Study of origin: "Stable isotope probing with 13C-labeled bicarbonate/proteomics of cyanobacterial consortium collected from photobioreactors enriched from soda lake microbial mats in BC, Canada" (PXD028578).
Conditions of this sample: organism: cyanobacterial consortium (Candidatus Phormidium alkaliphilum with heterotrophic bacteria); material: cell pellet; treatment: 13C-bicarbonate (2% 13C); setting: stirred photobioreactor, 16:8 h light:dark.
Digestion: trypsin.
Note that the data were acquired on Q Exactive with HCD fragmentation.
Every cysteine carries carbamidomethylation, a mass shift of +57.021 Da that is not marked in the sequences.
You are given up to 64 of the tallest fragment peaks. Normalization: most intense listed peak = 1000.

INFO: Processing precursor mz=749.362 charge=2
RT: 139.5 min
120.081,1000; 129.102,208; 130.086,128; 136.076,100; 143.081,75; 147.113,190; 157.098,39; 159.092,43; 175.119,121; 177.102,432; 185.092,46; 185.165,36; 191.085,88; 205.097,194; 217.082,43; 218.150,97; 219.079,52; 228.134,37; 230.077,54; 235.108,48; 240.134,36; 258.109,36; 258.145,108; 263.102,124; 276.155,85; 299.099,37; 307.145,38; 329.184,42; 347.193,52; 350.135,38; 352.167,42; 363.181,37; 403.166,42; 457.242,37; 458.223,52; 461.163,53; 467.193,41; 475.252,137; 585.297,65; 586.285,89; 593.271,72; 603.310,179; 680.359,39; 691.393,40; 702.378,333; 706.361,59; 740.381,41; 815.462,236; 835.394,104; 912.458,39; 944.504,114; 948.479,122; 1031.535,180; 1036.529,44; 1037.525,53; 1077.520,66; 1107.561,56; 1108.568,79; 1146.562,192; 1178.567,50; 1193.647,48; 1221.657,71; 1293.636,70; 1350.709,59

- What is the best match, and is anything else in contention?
  GFFDSEIVQQEAK
ID confidence: very high
Lower-ranked matches: n/a

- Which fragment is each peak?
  [(147.113, "y1"), (218.150, "y2"), (347.193, "y3"), (475.252, "y4"), (603.310, "y5"), (702.378, "y6"), (815.462, "y7"), (944.504, "y8"), (1031.535, "y9"), (1146.562, "y10"), (1293.636, "y11"), (205.097, "b2"), (352.167, "b3"), (467.193, "b4"), (129.102, "y1-H2O"), (130.086, "y1-NH3"), (329.184, "y3-H2O"), (457.242, "y4-H2O"), (458.223, "y4-NH3"), (585.297, "y5-H2O"), (586.285, "y5-NH3"), (177.102, "a2"), (217.082, "int SE"), (228.134, "int VQ"), (235.108, "int FD-CO"), (258.109, "int QE"), (263.102, "int FD"), (350.135, "int FDS"), (120.081, "imm(F)")]

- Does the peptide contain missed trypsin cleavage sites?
  No.